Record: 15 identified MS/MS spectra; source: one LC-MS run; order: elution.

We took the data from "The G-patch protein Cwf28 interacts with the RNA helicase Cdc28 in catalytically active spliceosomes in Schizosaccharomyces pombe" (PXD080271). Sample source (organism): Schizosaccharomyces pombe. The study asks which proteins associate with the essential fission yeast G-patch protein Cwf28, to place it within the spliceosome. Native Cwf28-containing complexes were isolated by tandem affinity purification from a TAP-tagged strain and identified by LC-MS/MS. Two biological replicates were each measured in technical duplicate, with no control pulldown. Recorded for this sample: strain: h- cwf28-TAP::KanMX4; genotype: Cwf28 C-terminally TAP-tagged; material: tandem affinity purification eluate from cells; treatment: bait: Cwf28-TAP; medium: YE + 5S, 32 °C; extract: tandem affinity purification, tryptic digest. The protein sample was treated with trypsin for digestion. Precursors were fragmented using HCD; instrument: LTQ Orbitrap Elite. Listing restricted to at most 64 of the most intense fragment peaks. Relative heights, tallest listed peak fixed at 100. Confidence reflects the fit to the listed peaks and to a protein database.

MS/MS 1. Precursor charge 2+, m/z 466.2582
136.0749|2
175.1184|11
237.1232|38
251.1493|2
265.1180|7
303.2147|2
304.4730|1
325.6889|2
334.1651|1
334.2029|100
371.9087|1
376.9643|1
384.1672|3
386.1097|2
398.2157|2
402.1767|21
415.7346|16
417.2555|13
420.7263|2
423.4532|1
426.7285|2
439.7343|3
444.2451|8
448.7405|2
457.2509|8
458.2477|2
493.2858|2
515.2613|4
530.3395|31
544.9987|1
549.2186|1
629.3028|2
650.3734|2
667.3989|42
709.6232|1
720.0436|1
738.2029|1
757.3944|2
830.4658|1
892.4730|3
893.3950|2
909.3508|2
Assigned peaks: 175.1184 y1, 303.2147 y2, 417.2555 y3, 530.3395 y4, 667.3989 y5, 334.2029 y5 2+, 830.4658 y6, 415.7346 y6 2+, 265.1180 b2, 402.1767 b3, 515.2613 b4, 629.3028 b5, 757.3944 b6, 650.3734 y5-NH3, 325.6889 y5-NH3 2+, 384.1672 b3-H2O, 237.1232 a2, 457.2509 parent-H2O 2+, 251.1493 int. HL, 493.2858 int. HLNK, 136.0749 immonium Y
Sequence: TYHLNKR
Estimated confidence: confident, 99%
Precursor mass error: -1.8 ppm
Intensity explained: 89%
Organism: Schizosaccharomyces pombe
Residues whose order the peaks leave open: none

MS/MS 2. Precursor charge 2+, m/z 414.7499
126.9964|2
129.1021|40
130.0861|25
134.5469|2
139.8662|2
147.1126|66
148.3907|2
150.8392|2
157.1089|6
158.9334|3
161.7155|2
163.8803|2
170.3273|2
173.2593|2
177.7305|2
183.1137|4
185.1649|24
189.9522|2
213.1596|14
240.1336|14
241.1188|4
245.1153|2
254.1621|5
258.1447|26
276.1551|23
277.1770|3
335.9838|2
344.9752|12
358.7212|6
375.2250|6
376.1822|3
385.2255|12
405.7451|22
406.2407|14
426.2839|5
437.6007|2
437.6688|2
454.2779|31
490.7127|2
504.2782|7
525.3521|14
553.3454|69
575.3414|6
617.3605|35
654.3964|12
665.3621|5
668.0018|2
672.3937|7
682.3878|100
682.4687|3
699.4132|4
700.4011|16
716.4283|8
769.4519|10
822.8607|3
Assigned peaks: 147.1126 y1, 276.1551 y2, 375.2250 y3, 575.3414 y5, 672.3937 y6, 254.1621 b2, 454.2779 b4, 553.3454 b5, 277.1770 b5 2+, 682.3878 b6, 129.1021 y1-H2O, 130.0861 y1-NH3, 258.1447 y2-H2O, 665.3621 b6-NH3, 426.2839 a4, 525.3521 a5, 654.3964 a6, 405.7451 parent-H2O 2+, 406.2407 parent-NH3 2+, 185.1649 int. IV-CO, 213.1596 int. IV
Sequence: RPSIVEK
Estimated confidence: confident, 99%
Precursor mass error: -1.5 ppm
Intensity explained: 74%
Organism: Schizosaccharomyces pombe
Residues whose order the peaks leave open: S3-I4

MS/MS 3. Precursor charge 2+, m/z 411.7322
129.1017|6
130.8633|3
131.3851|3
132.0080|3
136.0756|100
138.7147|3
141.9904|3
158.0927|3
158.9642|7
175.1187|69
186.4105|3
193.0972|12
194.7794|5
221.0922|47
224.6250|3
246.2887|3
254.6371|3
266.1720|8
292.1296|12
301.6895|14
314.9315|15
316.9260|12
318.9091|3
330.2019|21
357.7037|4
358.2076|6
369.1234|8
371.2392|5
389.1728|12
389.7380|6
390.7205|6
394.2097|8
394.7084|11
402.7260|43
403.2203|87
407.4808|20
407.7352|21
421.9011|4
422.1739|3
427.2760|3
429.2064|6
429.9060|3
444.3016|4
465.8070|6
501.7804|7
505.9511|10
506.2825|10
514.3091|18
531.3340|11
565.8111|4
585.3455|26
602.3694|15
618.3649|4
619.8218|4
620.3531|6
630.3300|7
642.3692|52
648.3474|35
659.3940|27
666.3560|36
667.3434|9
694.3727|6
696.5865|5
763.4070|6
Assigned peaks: 175.1187 y1, 444.3016 y3, 531.3340 y4, 266.1720 y4 2+, 602.3694 y5, 301.6895 y5 2+, 659.3940 y6, 330.2019 y6 2+, 221.0922 b2, 292.1296 b3, 648.3474 b6, 158.0927 y1-NH3, 427.2760 y3-NH3, 514.3091 y4-NH3, 585.3455 y5-NH3, 642.3692 y6-NH3, 630.3300 b6-H2O, 193.0972 a2, 620.3531 a6, 402.7260 parent-H2O 2+, 403.2203 parent-NH3 2+, 136.0756 immonium Y
Sequence: YGASLRR
Estimated confidence: fairly confident, 95%
Precursor mass error: -1.1 ppm
Intensity explained: 67%
Residues whose order the peaks leave open: L5-R6

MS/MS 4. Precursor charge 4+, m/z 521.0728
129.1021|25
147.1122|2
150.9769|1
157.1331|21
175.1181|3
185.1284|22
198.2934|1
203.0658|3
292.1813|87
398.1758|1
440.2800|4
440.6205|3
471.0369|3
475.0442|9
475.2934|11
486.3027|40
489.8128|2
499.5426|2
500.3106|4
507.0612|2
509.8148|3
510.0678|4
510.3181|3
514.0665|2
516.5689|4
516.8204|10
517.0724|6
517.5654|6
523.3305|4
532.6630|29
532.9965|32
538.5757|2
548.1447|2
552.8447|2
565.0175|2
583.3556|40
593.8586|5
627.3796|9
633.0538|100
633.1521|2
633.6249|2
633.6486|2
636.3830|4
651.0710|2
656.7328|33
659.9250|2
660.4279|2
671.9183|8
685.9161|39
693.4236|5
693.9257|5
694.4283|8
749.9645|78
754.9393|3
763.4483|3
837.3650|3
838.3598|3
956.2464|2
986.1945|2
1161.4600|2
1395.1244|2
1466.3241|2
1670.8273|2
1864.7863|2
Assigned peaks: 175.1181 y1, 486.3027 y4, 583.3556 y5, 292.1813 y5 2+, 489.8128 y9 2+, 659.9250 y12 2+, 440.2800 y12 3+, 633.0538 y17 3+, 475.0442 y17 4+, 656.7328 y18 3+, 185.1284 b2, 763.4483 b7, 636.3830 b12 2+, 685.9161 b13 2+, 749.9645 b14 2+, 500.3106 b14 3+, 532.6630 b15 3+, 565.0175 b16 3+, 694.4283 y6-NH3, 627.3796 b12-H2O 2+, 157.1331 a2, 516.5689 parent-H2O 4+, 516.8204 parent-NH3 4+, 475.2934 y17 4+ iso1, 517.0724 parent-NH3 4+ iso1, 532.9965 b15 3+ iso1, 660.4279 y12 2+ iso1
Sequence: IAPRPVEAIRPAVKPPTIR
Estimated confidence: confident, 99%
Precursor mass error: -0.6 ppm
Intensity explained: 83%
Organism: Schizosaccharomyces pombe
Residues whose order the peaks leave open: P3-E7, A8-R10, P11-A12, T17-I18

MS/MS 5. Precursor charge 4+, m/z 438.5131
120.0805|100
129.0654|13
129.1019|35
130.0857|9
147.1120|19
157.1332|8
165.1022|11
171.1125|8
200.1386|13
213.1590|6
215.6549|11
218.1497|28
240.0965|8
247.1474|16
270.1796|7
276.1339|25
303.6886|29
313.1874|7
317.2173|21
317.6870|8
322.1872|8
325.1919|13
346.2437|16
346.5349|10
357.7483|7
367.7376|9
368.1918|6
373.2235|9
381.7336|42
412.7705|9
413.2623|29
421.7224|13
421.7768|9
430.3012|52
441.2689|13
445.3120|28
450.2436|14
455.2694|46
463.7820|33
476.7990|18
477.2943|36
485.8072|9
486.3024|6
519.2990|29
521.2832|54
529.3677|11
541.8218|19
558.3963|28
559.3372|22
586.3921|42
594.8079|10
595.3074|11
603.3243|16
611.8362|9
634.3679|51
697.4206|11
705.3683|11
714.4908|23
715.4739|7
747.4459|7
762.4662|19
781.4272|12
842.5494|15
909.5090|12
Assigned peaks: 147.1120 y1, 346.2437 y3, 445.3120 y4, 558.3963 y5, 714.4908 y7, 357.7483 y7 2+, 842.5494 y8, 421.7768 y8 2+, 485.8072 y9 2+, 559.3372 y10 2+, 373.2235 y10 3+, 477.2943 y13 3+, 322.1872 b3, 450.2436 b4, 521.2832 b5, 634.3679 b6, 317.6870 b6 2+, 781.4272 b7, 909.5090 b8, 129.1019 y1-H2O, 130.0857 y1-NH3, 413.2623 y8-NH3 2+, 157.1332 a2, 171.1125 int. VA, 200.1386 int. AK, 213.1590 int. VL, 270.1796 int. GVL, 276.1339 int. FQ, 313.1874 int. QAL, 120.0805 immonium F
Sequence: AIHQALFQQGVLVAKK
Estimated confidence: confident, 98%
Precursor mass error: -1.2 ppm
Intensity explained: 51%
Organism: Schizosaccharomyces pombe
Residues whose order the peaks leave open: A1-H3, G10-V11, A14-K15

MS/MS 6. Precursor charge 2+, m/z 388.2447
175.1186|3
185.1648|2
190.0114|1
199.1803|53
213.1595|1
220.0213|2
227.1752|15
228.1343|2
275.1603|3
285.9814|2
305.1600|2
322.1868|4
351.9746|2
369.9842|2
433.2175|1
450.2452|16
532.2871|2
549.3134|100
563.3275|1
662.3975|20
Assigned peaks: 175.1186 y1, 563.3275 y5, 662.3975 y6, 213.1595 b2, 185.1648 a2
Sequence: LVFAVAR
Estimated confidence: fairly confident, 90%
Precursor mass error: -0.5 ppm
Intensity explained: 12%
Organism: Schizosaccharomyces pombe
Residues whose order the peaks leave open: F3-A6

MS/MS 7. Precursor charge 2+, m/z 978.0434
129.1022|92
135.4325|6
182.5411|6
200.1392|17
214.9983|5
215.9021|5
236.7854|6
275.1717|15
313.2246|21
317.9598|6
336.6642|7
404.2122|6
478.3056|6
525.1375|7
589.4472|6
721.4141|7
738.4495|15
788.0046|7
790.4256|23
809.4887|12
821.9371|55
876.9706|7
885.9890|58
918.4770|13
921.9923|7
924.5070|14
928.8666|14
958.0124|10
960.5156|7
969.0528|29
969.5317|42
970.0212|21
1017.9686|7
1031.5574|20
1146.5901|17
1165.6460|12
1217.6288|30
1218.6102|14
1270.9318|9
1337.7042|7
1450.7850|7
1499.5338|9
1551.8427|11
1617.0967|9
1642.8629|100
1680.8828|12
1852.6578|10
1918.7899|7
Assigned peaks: 275.1717 y2, 404.2122 y3, 790.4256 y7, 918.4770 y8, 1031.5574 y9, 1146.5901 y10, 1217.6288 y11, 1642.8629 y15, 821.9371 y15 2+, 885.9890 y16 2+, 313.2246 b3, 738.4495 b7, 809.4887 b8, 924.5070 b9, 1165.6460 b11, 129.1022 y1-H2O, 876.9706 y16-H2O 2+, 721.4141 b7-NH3, 969.0528 parent-H2O 2+, 969.5317 parent-NH3 2+, 200.1392 int. AK
Sequence: LAKPTNLADLQTATLEQK
Estimated confidence: confident, 99%
Precursor mass error: -0.6 ppm
Intensity explained: 73%
Organism: Schizosaccharomyces pombe
Residues whose order the peaks leave open: L1-A2, P4-L7, T12-L15, Q17-K18

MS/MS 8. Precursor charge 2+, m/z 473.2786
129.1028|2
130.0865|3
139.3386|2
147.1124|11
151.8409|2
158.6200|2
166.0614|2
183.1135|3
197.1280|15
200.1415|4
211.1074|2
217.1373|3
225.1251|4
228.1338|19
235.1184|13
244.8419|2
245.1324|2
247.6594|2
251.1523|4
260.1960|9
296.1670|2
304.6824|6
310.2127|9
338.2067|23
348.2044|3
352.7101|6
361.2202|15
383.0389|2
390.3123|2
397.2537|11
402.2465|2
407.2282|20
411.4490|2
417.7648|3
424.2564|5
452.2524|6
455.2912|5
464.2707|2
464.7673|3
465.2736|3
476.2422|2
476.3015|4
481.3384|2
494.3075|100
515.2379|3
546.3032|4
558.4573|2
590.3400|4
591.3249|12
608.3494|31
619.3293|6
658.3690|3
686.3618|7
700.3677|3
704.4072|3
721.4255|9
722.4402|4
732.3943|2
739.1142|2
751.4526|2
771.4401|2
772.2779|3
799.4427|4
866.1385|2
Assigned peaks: 147.1124 y1, 260.1960 y2, 397.2537 y3, 494.3075 y4, 247.6594 y4 2+, 608.3494 y5, 304.6824 y5 2+, 721.4255 y6, 361.2202 y6 2+, 417.7648 y7 2+, 225.1251 b2, 338.2067 b3, 452.2524 b4, 686.3618 b6, 799.4427 b7, 129.1028 y1-H2O, 130.0865 y1-NH3, 591.3249 y5-NH3, 296.1670 y5-NH3 2+, 704.4072 y6-NH3, 352.7101 y6-NH3 2+, 197.1280 a2, 310.2127 a3, 424.2564 a4, 658.3690 a6, 464.2707 parent-H2O 2+, 464.7673 parent-NH3 2+, 228.1338 int. LN, 235.1184 int. PH, 348.2044 int. PHL, 465.2736 parent-NH3 2+ iso1
Sequence: (pyro)-QLLNPHLK
Estimated confidence: confident, 99%
Precursor mass error: -1.8 ppm
Intensity explained: 77%
Organism: Schizosaccharomyces pombe
Residues whose order the peaks leave open: none

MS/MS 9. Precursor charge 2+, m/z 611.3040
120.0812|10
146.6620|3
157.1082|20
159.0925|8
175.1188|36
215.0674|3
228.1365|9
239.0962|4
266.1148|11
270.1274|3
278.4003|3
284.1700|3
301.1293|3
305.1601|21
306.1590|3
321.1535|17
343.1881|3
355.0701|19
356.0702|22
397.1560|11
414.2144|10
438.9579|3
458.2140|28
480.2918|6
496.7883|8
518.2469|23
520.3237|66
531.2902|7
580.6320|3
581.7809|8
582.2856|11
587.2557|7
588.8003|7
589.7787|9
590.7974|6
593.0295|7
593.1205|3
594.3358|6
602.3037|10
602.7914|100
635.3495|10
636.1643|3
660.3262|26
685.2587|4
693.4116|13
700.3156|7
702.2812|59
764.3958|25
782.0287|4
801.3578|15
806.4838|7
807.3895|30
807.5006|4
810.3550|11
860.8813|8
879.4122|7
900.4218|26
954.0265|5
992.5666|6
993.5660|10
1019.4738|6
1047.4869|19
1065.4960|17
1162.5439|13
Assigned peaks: 175.1188 y1, 520.3237 y4, 635.3495 y5, 764.3958 y6, 879.4122 y7, 1065.4960 y8, 343.1881 b2, 458.2140 b3, 587.2557 b4, 702.2812 b5, 801.3578 b6, 900.4218 b7, 1047.4869 b8, 157.1082 y1-H2O, 305.1601 y2-NH3, 685.2587 b5-NH3, 602.3037 parent-H2O 2+, 602.7914 parent-NH3 2+, 120.0812 immonium F, 159.0925 immonium W
Sequence: RWDEDVVFR
Estimated confidence: confident, 99%
Precursor mass error: -0.3 ppm
Intensity explained: 56%
Organism: Schizosaccharomyces pombe
Residues whose order the peaks leave open: none
Probable co-eluting peptide: INWIVNPVHK (2+, m/z 610.35): 284.1700 y2, 414.2144 b3, 480.2918 y4, 594.3358 y5, 806.4838 y7, 992.5666 y8

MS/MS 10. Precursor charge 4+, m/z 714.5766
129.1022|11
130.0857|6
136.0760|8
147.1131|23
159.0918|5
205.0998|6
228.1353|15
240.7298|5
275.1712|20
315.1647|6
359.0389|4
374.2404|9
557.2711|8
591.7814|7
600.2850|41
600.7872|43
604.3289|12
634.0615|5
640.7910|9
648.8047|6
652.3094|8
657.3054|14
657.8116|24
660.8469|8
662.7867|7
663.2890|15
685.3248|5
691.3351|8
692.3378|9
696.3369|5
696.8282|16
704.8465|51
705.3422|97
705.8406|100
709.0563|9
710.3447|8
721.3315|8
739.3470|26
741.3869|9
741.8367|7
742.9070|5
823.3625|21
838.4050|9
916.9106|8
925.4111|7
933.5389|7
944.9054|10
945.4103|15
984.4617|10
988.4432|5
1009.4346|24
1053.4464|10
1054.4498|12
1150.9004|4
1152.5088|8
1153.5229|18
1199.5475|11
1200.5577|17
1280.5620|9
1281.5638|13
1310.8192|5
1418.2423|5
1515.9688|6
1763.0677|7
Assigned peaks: 147.1131 y1, 652.3094 y6, 739.3470 y7, 838.4050 y8, 205.0998 b2, 741.8367 b13 2+, 823.3625 b14 2+, 944.9054 b16 2+, 1009.4346 b17 2+, 129.1022 y1-H2O, 130.0857 y1-NH3, 721.3315 y7-H2O, 136.0760 immonium Y, 159.0918 immonium W, 945.4103 b16 2+ iso1
Sequence: GFYSEEHKNYAGVYWGEVSSSETTK
Estimated confidence: fairly confident, 90%
Precursor mass error: +1.8 ppm
Intensity explained: 20%
Organism: Schizosaccharomyces pombe
Residues whose order the peaks leave open: G1-F2, Y3-V13, W15-G16, S20-T24

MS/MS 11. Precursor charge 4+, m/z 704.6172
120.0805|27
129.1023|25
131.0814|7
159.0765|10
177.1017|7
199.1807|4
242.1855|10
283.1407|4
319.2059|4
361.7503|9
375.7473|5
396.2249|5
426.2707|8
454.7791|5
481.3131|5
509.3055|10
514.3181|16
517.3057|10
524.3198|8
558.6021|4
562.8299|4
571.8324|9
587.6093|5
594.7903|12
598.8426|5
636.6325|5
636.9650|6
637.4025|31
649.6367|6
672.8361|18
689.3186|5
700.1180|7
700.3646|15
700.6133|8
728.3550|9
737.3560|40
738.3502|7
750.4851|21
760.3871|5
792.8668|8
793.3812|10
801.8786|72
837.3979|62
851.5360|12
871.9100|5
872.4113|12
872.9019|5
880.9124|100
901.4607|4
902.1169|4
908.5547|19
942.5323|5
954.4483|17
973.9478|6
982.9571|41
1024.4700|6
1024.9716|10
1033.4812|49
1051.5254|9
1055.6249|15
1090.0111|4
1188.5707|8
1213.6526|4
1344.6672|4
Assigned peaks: 517.3057 y4, 760.3871 y6, 1051.5254 y8, 1188.5707 y9, 594.7903 y9 2+, 1344.6672 y11, 672.8361 y11 2+, 737.3560 y12 2+, 801.8786 y13 2+, 837.3979 y14 2+, 558.6021 y14 3+, 880.9124 y15 2+, 587.6093 y15 3+, 954.4483 y16 2+, 636.6325 y16 3+, 982.9571 y17 2+, 1033.4812 y18 2+, 689.3186 y18 3+, 1090.0111 y19 2+, 901.4607 y24 3+, 242.1855 b2, 524.3198 b5, 637.4025 b6, 319.2059 b6 2+, 750.4851 b7, 375.7473 b7 2+, 851.5360 b8, 426.2707 b8 2+, 908.5547 b9, 454.7791 b9 2+, 1055.6249 b10, 571.8324 b11 2+, 728.3550 y12-H2O 2+, 792.8668 y13-H2O 2+, 871.9100 y15-H2O 2+, 973.9478 y17-H2O 2+, 1024.4700 y18-H2O 2+, 1024.9716 y18-NH3 2+, 562.8299 b11-H2O 2+, 598.8426 b12-NH3 2+, 700.1180 parent-H2O 4+, 700.3646 parent-NH3 4+, 131.0814 int. TG-CO, 159.0765 int. TG, 283.1407 int. GPQ, 396.2249 int. GPQL, 120.0805 immonium F, 636.9650 y16 3+ iso1, 700.6133 parent-NH3 4+ iso1
Sequence: LKGPQLITGFSAEEGVHYQNETIQR
Estimated confidence: confident, 99%
Precursor mass error: +3.4 ppm
Intensity explained: 86%
Organism: Schizosaccharomyces pombe
Residues whose order the peaks leave open: G3-Q5, G15-V16, Y18-Q19, N20-E21, T22-R25

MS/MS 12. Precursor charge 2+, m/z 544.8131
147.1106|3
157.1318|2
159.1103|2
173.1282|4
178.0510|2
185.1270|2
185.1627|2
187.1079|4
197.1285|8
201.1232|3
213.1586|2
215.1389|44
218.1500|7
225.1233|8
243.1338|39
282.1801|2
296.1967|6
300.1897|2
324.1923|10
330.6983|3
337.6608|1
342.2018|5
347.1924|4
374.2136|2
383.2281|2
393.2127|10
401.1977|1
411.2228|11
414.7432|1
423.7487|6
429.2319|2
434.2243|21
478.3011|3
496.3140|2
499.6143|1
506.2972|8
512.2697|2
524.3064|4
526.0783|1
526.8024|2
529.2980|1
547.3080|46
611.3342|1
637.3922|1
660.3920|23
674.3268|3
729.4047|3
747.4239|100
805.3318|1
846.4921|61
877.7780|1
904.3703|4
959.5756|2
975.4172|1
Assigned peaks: 147.1106 y1, 218.1500 y2, 347.1924 y3, 434.2243 y4, 547.3080 y5, 660.3920 y6, 330.6983 y6 2+, 747.4239 y7, 374.2136 y7 2+, 846.4921 y8, 423.7487 y8 2+, 959.5756 y9, 243.1338 b2, 342.2018 b3, 429.2319 b4, 201.1232 y2-NH3, 529.2980 y5-H2O, 414.7432 y8-H2O 2+, 225.1233 b2-H2O, 324.1923 b3-H2O, 411.2228 b4-H2O, 524.3064 b5-H2O, 637.3922 b6-H2O, 215.1389 a2, 185.1627 int. LV-CO, 187.1079 int. VS, 213.1586 int. LV, 282.1801 int. LVS-H2O, 300.1897 int. LVS
Sequence: ELVSILSEAK
Estimated confidence: confident, 99%
Precursor mass error: -0.8 ppm
Intensity explained: 85%
Organism: Schizosaccharomyces pombe
Residues whose order the peaks leave open: none

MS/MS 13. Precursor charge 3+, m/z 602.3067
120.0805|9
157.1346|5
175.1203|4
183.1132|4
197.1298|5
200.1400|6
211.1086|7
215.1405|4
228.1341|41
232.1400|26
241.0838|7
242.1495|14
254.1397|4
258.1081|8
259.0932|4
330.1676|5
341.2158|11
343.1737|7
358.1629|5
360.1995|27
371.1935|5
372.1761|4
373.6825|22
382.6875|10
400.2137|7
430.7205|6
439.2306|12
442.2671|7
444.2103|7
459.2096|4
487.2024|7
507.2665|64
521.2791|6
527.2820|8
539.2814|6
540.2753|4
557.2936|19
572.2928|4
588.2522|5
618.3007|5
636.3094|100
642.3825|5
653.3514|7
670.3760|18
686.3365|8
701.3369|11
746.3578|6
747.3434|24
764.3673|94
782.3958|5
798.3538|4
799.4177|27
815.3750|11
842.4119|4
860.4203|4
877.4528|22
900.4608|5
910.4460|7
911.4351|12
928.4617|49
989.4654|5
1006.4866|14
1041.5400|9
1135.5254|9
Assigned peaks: 175.1203 y1, 232.1400 y2, 360.1995 y3, 507.2665 y4, 254.1397 y4 2+, 636.3094 y5, 764.3673 y6, 382.6875 y6 2+, 877.4528 y7, 439.2306 y7 2+, 1006.4866 y8, 1135.5254 y9, 228.1341 b2, 341.2158 b3, 442.2671 b4, 557.2936 b5, 670.3760 b6, 799.4177 b7, 928.4617 b8, 1041.5400 b9, 343.1737 y3-NH3, 618.3007 y5-H2O, 746.3578 y6-H2O, 747.3434 y6-NH3, 373.6825 y6-H2O 2+, 860.4203 y7-NH3, 430.7205 y7-NH3 2+, 989.4654 y8-NH3, 211.1086 b2-NH3, 539.2814 b5-H2O, 653.3514 b6-NH3, 782.3958 b7-NH3, 910.4460 b8-H2O, 911.4351 b8-NH3, 200.1400 a2, 642.3825 a6, 900.4608 a8, 197.1298 int. IT-H2O, 215.1405 int. IT, 241.0838 int. EE-H2O, 242.1495 int. LQ, 258.1081 int. QE, 259.0932 int. EE, 330.1676 int. ITD, 358.1629 int. DLE, 371.1935 int. ELQ, 372.1761 int. LEE, 444.2103 int. NITD, 459.2096 int. TDLE, 487.2024 int. DLEE, 120.0805 immonium F
Sequence: INITDLEELQEFQGR
Estimated confidence: confident, 99%
Precursor mass error: -1.1 ppm
Intensity explained: 91%
Organism: Schizosaccharomyces pombe
Residues whose order the peaks leave open: I1-N2

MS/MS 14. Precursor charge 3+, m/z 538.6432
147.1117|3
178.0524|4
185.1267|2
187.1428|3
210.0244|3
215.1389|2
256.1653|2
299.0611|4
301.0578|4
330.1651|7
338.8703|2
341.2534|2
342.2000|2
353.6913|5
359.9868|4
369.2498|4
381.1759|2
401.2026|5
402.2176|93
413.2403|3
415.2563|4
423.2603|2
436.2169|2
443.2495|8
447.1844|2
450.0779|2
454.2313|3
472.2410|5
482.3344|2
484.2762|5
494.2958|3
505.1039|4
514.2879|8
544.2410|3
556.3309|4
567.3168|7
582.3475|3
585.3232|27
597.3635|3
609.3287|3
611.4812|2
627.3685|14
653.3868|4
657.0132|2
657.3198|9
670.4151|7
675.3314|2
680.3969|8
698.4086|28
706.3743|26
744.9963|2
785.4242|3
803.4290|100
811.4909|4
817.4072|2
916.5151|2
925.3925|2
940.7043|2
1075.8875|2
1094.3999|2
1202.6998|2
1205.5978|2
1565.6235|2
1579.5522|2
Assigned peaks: 147.1117 y1, 423.2603 y3, 494.2958 y4, 609.3287 y5, 706.3743 y6, 353.6913 y6 2+, 803.4290 y7, 402.2176 y7 2+, 916.5151 y8, 215.1389 b2, 330.1651 b3, 443.2495 b4, 556.3309 b5, 627.3685 b6, 698.4086 b7, 811.4909 b8, 785.4242 y7-H2O, 680.3969 b7-H2O, 187.1428 a2, 415.2563 a4, 670.4151 a7, 185.1267 int. IA, 256.1653 int. IAA, 342.2000 int. DII, 369.2498 int. IIAA, 381.1759 int. PPDA, 413.2403 int. DIIA, 447.1844 int. PDAY, 544.2410 int. PPDAY, 657.3198 int. PPDAYL
Sequence: LTDIIAAIPPDAYLK
Estimated confidence: confident, 99%
Precursor mass error: +0.1 ppm
Intensity explained: 74%
Organism: Schizosaccharomyces pombe
Residues whose order the peaks leave open: L1-T2, Y13-L14

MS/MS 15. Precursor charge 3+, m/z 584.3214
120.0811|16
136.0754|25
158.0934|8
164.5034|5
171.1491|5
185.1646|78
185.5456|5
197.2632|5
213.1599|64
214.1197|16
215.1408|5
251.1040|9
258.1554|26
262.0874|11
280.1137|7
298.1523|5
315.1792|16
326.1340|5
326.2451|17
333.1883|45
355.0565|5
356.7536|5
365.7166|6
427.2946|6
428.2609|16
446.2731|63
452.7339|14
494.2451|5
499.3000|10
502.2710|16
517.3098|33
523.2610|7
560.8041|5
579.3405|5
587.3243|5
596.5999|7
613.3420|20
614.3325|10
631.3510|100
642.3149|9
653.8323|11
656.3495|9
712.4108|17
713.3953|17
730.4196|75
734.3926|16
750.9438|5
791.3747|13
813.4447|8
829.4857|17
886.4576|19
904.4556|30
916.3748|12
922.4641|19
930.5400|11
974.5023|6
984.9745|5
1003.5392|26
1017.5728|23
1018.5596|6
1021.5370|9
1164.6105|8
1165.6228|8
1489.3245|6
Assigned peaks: 333.1883 y3, 446.2731 y4, 517.3098 y5, 631.3510 y6, 730.4196 y7, 365.7166 y7 2+, 829.4857 y8, 930.5400 y9, 1017.5728 y10, 213.1599 b2, 326.2451 b3, 427.2946 b4, 587.3243 b5, 734.3926 b6, 922.4641 b8, 1021.5370 b9, 158.0934 y1-NH3, 258.1554 y2-H2O, 315.1792 y3-H2O, 428.2609 y4-H2O, 499.3000 y5-H2O, 613.3420 y6-H2O, 614.3325 y6-NH3, 712.4108 y7-H2O, 713.3953 y7-NH3, 653.8323 y12-H2O 2+, 904.4556 b8-H2O, 1003.5392 b9-H2O, 185.1646 a2, 214.1197 int. VN, 215.1408 int. LT, 262.0874 int. TC(cam), 120.0811 immonium F
Sequence: VILTC(cam)FSTVVNALGTR
Estimated confidence: confident, 99%
Precursor mass error: -1.4 ppm
Intensity explained: 77%
Organism: Schizosaccharomyces pombe
Residues whose order the peaks leave open: V1-I2, G14-R16